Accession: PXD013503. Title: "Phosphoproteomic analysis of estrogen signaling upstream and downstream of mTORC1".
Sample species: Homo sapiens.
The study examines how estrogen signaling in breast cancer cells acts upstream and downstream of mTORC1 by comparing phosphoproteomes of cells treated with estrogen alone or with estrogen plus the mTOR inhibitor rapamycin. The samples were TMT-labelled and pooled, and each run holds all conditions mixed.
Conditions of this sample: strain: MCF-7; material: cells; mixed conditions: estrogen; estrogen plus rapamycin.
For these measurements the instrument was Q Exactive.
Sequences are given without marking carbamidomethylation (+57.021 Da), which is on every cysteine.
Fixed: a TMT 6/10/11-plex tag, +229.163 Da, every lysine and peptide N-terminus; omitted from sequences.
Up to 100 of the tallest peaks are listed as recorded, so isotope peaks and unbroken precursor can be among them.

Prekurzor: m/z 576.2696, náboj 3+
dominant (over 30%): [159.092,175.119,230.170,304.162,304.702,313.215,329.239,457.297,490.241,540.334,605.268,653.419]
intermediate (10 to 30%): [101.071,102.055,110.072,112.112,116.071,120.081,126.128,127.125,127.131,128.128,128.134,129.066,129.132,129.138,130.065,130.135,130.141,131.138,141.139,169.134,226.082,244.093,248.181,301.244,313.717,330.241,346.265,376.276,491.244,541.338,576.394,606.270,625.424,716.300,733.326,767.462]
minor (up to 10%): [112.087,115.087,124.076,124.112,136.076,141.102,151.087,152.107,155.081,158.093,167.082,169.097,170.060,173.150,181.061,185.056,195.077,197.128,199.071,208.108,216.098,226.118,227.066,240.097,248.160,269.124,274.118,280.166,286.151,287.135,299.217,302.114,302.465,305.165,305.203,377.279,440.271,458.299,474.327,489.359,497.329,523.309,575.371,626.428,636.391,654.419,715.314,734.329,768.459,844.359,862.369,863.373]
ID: VQT(ph)LNEQDWER (near certain)
PTMs: phosphorylation on T3
Precursor error: -3.3 ppm
Share of listed intensity explained: 69%
Source protein: Liprin-alpha-1 (PPFIA1, Q13136)
Order not shown by the fragments: T3-N5
Explained peaks: y1 at 175.119 | y2 at 304.162 | y3 at 490.241 | y4 at 605.268 | y5 at 733.326 | y6 at 862.369 | b1 at 329.239 | b2 at 457.297 | y1-NH3 at 158.093 | y2-H2O at 286.151 | y2-NH3 at 287.135 | y5-H2O at 715.314 | y5-NH3 at 716.300 | y6-H2O at 844.359 | b2-NH3 at 440.271 | b3-H3PO4 at 540.334 | b4-H3PO4 at 653.419 | b5-H3PO4 at 767.462 | a1 at 301.244 | internal NE-CO at 216.098 | internal NE-H2O at 226.082 | internal NE at 244.093 | internal DW-CO at 274.118 | internal DW at 302.114 | imm Q at 101.071 | imm E at 102.055 | imm R-NH3 at 112.087 | imm W at 159.092 | cleaved tag at 230.170 | reporter ion at 126.128 | reporter ion at 127.125 | reporter ion at 127.131 | reporter ion at 128.128 | reporter ion at 128.134 | reporter ion at 129.132 | reporter ion at 129.138 | reporter ion at 130.135 | reporter ion at 130.141 | reporter ion at 131.138 | y2+i at 305.165 | b1+i at 330.241 | b2+i at 458.299 | y3+i at 491.244 | b3-H3PO4+i at 541.338 | y4+i at 606.270 | b4-H3PO4+i at 654.419 | y5+i at 734.329 | b5-H3PO4+i at 768.459 | y6+i at 863.373